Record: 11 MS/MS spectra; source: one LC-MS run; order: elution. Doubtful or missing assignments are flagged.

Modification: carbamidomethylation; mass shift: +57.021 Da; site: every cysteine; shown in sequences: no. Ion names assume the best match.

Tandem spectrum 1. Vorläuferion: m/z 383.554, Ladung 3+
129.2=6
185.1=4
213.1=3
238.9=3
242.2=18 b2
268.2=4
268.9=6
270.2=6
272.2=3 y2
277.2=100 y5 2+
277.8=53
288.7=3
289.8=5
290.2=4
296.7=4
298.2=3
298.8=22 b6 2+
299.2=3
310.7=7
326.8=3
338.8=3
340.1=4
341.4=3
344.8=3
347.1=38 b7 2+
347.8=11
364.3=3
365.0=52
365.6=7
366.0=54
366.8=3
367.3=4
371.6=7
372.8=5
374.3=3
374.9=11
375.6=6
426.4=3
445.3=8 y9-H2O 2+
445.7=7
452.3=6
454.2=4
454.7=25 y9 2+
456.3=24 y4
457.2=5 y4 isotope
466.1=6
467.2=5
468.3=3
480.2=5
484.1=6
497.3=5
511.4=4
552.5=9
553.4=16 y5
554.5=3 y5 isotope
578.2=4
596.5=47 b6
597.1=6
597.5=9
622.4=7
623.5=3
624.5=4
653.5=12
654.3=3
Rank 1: LKPAGEPPSPR - 99%
Chemical formula: C51H85N15O15
Calculated mass: 1147.6350 Da
Intensity explained: 43%

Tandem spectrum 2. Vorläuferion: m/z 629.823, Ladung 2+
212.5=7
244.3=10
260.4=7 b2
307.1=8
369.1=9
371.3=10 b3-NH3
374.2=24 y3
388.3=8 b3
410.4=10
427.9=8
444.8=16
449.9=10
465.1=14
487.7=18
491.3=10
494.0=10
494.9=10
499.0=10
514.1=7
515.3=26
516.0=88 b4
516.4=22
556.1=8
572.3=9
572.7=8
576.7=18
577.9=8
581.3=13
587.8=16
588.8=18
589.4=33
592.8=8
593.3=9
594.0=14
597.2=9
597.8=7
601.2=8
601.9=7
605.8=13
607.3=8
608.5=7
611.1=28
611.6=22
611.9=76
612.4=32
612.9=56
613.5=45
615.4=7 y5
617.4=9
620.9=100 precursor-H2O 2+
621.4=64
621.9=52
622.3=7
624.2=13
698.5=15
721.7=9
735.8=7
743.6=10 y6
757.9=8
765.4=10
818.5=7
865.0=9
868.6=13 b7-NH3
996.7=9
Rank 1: QMQQQQLQAR - 99%
Chemical formula: C50H87N19O17S
Calculated mass: 1257.6248 Da
Intensity explained: 23%

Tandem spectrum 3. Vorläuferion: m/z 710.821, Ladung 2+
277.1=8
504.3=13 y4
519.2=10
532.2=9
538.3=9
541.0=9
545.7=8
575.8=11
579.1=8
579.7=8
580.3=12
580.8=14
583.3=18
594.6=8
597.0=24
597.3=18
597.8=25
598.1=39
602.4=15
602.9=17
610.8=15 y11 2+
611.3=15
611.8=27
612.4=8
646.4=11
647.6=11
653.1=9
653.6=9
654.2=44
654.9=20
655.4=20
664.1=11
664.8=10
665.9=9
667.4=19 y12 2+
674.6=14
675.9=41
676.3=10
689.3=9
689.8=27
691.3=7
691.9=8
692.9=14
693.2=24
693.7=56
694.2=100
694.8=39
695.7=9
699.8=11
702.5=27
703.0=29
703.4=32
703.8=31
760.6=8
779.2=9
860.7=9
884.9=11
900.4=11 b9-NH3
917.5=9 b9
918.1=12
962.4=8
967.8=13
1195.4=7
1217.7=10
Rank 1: SLSDGEDNVNNTR - 90%
Chemical formula: C54H89N19O26
Calculated mass: 1419.6226 Da
Intensity explained: 6%

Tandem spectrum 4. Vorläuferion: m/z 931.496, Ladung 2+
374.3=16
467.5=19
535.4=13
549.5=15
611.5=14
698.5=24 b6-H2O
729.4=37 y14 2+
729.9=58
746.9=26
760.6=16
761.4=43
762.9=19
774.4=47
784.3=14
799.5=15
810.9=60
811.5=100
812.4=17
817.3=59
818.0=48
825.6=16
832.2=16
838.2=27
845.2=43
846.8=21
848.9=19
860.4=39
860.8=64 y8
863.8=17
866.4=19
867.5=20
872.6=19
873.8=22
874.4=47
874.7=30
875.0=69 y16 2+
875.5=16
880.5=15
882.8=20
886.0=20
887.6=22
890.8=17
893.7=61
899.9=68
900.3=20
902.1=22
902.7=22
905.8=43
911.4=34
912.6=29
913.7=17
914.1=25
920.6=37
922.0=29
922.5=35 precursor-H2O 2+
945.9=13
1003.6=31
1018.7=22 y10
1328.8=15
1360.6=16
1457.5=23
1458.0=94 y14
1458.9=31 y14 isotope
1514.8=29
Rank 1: LKYPLTQSAPSTQNSAR - 90%
Chemical formula: C80H132N24O27
Calculated mass: 1860.9694 Da
Intensity explained: 19%

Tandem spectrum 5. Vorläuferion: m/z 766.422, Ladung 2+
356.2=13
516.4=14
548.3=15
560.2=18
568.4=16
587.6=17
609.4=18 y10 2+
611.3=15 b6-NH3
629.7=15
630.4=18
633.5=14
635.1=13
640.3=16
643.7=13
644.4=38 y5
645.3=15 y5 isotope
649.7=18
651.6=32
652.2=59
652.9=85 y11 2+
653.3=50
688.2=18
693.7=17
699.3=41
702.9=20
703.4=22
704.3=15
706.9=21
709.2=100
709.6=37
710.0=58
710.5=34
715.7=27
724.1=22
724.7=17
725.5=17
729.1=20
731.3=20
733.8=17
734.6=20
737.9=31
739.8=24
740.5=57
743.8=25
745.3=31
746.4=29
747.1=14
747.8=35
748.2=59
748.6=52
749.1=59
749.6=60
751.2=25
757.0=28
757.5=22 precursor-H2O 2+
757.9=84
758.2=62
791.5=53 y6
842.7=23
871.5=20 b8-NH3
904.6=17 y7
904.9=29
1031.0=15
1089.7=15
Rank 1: INSANQIFNNKLR - 99%
Chemical formula: C66H110N22O20
Calculated mass: 1530.8267 Da
Intensity explained: 15%

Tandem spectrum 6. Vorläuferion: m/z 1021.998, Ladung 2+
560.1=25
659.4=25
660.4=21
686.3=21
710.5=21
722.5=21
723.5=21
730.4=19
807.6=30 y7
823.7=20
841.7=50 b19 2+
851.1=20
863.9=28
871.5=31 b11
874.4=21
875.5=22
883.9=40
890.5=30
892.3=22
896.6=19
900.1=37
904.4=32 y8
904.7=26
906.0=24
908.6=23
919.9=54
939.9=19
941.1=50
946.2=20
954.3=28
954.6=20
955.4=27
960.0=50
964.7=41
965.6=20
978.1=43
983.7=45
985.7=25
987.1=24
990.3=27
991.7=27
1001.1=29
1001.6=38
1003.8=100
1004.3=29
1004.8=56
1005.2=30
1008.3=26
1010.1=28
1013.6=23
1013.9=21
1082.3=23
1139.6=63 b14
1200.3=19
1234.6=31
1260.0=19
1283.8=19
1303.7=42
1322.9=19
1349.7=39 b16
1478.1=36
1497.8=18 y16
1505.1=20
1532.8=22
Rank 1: RSGGGMGGPGGPGNPLQFGQSK - 90%
Chemical formula: C85H135N29O28S
Calculated mass: 2041.9752 Da
Intensity explained: 14%

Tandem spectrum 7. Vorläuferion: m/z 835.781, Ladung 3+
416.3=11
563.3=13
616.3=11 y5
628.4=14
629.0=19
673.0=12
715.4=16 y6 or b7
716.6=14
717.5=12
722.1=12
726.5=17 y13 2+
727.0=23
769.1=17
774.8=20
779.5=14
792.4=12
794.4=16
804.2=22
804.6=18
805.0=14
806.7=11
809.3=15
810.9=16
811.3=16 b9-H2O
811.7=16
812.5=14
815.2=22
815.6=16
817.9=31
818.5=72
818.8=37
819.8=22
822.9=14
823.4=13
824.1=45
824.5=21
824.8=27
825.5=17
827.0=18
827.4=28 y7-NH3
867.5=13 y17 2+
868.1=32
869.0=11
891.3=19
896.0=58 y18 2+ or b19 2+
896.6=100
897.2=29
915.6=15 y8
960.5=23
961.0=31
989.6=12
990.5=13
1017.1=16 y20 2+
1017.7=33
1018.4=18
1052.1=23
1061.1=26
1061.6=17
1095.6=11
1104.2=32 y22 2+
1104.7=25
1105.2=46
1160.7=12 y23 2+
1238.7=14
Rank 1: ANISSNQGGGPAPVLVKAEVPWSAR - 99%
Chemical formula: C110H177N33O34
Calculated mass: 2504.3136 Da
Intensity explained: 17%

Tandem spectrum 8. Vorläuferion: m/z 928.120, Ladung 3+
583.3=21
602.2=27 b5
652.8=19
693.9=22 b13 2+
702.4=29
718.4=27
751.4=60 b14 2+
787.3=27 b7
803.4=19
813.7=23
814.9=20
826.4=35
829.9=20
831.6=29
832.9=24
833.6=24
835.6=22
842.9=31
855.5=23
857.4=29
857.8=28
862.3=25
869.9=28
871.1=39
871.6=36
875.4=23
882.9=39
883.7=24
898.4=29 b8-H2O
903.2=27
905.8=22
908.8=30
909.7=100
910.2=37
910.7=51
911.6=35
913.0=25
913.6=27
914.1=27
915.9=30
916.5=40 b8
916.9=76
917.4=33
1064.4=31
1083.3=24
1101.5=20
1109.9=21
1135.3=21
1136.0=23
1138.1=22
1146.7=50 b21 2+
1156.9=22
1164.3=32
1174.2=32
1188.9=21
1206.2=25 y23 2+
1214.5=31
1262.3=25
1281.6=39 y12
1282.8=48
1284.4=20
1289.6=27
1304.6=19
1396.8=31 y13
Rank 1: SRQDDGQESVGKVDFSNSLELIGSSK - 90%
Chemical formula: C115H188N34O46
Calculated mass: 2781.3417 Da
Intensity explained: 18%

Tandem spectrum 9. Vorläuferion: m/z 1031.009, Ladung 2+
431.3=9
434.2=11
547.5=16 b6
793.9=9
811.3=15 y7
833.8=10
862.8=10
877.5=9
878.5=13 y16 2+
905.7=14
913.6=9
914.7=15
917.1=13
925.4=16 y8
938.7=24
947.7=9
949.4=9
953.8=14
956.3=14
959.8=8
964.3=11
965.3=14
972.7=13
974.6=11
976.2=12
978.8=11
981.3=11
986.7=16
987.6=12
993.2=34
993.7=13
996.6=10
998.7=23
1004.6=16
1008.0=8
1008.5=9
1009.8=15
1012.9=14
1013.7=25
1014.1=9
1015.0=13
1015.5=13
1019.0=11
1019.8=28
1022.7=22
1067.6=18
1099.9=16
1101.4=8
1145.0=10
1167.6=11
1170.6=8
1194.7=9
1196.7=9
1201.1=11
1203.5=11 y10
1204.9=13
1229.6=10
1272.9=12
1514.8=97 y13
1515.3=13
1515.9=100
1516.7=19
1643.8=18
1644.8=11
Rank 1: YAALGAPTLYDNPATFYGR - 90%
Chemical formula: C96H137N23O28
Calculated mass: 2060.0003 Da
Intensity explained: 16%

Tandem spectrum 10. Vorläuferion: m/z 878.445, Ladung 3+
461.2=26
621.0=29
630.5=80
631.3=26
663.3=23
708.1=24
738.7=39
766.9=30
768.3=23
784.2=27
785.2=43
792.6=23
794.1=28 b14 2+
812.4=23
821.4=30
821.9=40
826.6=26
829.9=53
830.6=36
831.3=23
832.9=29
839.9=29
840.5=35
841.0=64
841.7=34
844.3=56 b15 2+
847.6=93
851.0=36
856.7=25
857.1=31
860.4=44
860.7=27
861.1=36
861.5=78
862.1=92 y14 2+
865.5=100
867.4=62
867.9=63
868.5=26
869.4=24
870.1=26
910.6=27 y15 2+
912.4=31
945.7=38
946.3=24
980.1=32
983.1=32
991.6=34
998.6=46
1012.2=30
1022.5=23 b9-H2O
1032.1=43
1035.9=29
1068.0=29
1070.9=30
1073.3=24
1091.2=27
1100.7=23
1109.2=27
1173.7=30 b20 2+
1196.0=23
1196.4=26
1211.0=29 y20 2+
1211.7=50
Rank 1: VNFLNPEPEQESTTTMTRRNLR - 60% or other - 40%

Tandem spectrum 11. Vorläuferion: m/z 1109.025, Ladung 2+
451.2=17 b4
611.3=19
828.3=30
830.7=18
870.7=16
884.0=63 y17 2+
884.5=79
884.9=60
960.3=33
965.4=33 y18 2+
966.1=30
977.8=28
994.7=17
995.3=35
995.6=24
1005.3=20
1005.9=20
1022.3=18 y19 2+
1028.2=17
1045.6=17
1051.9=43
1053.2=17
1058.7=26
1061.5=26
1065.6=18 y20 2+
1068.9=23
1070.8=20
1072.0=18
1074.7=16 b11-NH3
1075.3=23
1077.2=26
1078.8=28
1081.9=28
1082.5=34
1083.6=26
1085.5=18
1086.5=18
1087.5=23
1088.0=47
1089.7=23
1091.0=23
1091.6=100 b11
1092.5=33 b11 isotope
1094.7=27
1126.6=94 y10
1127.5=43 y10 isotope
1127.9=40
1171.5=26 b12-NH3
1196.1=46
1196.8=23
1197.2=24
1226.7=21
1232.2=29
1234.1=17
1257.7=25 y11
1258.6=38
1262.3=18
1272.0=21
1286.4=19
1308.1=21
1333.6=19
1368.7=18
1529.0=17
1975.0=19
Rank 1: SSLYPAANGVMPGFTDFSMPK - 90%
Chemical formula: C100H149N23O30S2
Calculated mass: 2216.0282 Da
Intensity explained: 26%

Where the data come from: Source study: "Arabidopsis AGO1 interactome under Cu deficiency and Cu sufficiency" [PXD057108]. The material is from Arabidopsis thaliana. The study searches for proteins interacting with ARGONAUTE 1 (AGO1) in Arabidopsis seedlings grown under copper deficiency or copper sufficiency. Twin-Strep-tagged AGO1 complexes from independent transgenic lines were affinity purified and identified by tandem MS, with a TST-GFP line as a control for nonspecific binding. Experimental condition: strain: Col-0; material: seedlings; time: 12 days growth; extract: Strep-Tactin affinity purification of TST-AGO1 complexes. For digestion, trypsin was used. Recorded with CID fragmentation (instrument: Orbitrap Fusion). Fragment tolerance: 0.5 m/z.